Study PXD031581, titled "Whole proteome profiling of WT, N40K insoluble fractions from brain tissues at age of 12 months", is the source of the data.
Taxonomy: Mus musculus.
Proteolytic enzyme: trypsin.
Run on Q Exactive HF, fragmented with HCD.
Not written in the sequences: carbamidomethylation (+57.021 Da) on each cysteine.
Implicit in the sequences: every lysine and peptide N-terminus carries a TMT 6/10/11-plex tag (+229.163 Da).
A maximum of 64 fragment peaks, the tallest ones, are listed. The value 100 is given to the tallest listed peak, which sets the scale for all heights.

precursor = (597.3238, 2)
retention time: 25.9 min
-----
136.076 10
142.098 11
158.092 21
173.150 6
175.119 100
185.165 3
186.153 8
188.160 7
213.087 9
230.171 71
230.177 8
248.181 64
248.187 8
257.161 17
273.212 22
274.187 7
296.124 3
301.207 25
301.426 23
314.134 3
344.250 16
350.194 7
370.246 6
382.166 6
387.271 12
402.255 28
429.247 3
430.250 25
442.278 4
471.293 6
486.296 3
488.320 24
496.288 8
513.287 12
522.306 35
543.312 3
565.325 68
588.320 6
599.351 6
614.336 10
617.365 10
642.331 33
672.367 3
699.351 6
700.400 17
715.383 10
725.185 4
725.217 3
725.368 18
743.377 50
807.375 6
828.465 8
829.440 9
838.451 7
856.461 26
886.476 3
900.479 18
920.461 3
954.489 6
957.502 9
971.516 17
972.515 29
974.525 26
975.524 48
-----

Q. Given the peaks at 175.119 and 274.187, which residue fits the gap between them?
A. The difference is 99.068, which corresponds to valine (V), residue mass 99.068.

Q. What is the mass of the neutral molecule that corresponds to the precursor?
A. M = (m/z − 1.00728) × 2 = 1192.633 Da.

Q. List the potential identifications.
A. AEM[+15.9949]ETLVR
Assignment confidence: 0.99

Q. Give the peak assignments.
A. 158.092 = y1-NH3 | 175.119 = y1 | 230.171 = intact tag | 257.161 = y2-NH3 | 273.212 = a1 | 274.187 = y2 | 301.207 = b1 | 370.246 = y3-NH3 | 387.271 = y3 | 402.255 = a2 | 430.250 = b2 | 471.293 = y4-NH3 | 488.320 = y4 | 513.287 = b3-CH4SO | 565.325 = parent-CH4SO²⁺ | 588.320 = parent-H2O²⁺ | 599.351 = y5-H2O | 617.365 = y5 | 642.331 = b4-CH4SO | 700.400 = y6-CH4SO | 743.377 = b5-CH4SO | 807.375 = b5 | 829.440 = y7-CH4SO | 856.461 = b6-CH4SO | 920.461 = b6